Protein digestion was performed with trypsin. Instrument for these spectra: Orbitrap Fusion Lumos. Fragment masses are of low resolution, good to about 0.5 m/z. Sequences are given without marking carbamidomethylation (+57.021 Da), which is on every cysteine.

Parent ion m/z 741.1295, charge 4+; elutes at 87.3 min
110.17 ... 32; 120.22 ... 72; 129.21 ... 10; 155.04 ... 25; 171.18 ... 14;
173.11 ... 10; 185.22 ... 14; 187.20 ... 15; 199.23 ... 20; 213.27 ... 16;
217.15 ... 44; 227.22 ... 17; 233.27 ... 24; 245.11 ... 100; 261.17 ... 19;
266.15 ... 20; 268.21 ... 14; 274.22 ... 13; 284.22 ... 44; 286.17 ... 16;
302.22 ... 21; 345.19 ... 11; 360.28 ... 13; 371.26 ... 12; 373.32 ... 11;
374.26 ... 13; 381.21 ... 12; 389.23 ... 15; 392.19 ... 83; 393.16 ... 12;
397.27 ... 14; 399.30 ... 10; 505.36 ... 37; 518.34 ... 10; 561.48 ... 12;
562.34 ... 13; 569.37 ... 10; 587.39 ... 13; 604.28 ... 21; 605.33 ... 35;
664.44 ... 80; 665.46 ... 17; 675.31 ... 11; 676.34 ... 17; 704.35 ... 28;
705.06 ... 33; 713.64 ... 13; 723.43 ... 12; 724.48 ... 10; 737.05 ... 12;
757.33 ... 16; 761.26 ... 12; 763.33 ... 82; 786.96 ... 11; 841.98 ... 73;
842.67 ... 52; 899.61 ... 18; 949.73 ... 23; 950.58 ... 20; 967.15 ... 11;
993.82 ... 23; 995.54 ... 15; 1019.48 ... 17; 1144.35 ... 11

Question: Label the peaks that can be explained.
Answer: 284.22 (y2 +HK) | 397.27 (y3 +L) | 199.23 (y3 2+) | 664.44 (y6 +PGL) | 841.98 (y15 2+) | 899.61 (y16 2+ +D) | 993.82 (y18 2+ +ST) | 1144.35 (y21 2+ +PGF) | 245.11 (b2 +DE) | 392.19 (b3 +F) | 505.36 (b4 +I) | 604.28 (b5 +V) | 675.31 (b6 +A) | 374.26 (b3-H2O) | 217.15 (a2) | 763.33 (y21 3+ or y7) | 949.73 (y9 or y26 3+) | 110.17 (Imm-H) | 120.22 (Imm-F) | 393.16 (b3 isotope) | 665.46 (y6 isotope)

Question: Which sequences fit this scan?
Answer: DEFIVAPGFSTDPLEEQHSVVPGLLHK
P(correct): 0.99

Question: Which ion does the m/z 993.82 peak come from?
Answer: m/z 993.82 corresponds to y18 2+, i.e. the last 18 residues (STDPLEEQHSVVPGLLHK), charge 2+.

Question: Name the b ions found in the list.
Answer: b2, b3, b4, b5 and b6.

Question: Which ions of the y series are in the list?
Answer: y2, y3, y6, y15, y16, y18 and y21.

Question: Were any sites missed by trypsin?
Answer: No missed cleavages.